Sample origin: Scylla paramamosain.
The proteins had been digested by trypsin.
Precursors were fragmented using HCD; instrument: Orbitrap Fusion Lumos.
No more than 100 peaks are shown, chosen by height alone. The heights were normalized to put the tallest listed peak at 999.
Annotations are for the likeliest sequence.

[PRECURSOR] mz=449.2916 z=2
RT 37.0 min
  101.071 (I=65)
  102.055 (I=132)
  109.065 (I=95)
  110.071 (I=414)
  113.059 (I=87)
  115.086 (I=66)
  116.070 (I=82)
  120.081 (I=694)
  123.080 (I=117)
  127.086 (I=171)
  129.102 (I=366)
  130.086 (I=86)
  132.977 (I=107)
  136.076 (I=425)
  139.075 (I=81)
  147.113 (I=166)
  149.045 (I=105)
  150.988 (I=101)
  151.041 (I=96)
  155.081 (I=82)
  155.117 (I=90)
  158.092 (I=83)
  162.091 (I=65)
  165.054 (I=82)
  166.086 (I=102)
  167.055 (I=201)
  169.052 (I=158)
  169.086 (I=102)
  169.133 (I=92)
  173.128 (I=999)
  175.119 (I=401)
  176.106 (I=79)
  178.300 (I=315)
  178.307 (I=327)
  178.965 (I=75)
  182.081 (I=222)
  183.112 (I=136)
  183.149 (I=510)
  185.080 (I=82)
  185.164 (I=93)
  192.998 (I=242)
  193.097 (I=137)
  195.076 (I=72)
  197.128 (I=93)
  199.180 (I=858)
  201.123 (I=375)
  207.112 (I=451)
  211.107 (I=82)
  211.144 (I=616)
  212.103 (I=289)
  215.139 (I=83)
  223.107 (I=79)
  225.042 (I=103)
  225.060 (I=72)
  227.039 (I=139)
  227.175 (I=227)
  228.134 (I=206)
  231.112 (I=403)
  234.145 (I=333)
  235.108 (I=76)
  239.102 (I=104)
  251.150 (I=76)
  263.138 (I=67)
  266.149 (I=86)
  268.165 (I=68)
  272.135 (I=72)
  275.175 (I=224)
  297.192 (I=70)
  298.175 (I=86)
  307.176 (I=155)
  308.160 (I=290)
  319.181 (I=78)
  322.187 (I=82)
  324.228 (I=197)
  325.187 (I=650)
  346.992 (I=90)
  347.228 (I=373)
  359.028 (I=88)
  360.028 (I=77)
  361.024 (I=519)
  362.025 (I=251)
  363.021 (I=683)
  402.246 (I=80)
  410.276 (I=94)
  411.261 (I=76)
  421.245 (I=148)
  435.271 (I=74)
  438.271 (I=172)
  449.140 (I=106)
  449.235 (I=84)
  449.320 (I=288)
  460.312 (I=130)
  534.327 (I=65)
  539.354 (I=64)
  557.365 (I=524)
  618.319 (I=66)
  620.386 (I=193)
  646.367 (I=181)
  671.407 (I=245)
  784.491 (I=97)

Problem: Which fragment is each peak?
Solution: 147.113 is y1 +K | 234.145 is y2 +S | 347.228 is y3 +L | 460.312 is y4 +L | 557.365 is y5 +P | 671.407 is y6 +N | 784.491 is y7 +L | 227.175 is b2 +IL | 438.271 is b4 +NP | 129.102 is y1-18 | 130.086 is y1-17 | 539.354 is y5-18 | 421.245 is b4-17 | 534.327 is b5-17 | 199.180 is a2 | 410.276 is a4

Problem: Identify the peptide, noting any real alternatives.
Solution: ILNPLLSK [0.99]

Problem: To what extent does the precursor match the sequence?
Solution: Against the calculated m/z of 449.2920, the error is -1.0 ppm.

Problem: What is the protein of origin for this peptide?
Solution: Oligomycin sensitivity conferral protein (O3P69_018607, A0AAW0T5F9), residues 73 to 80.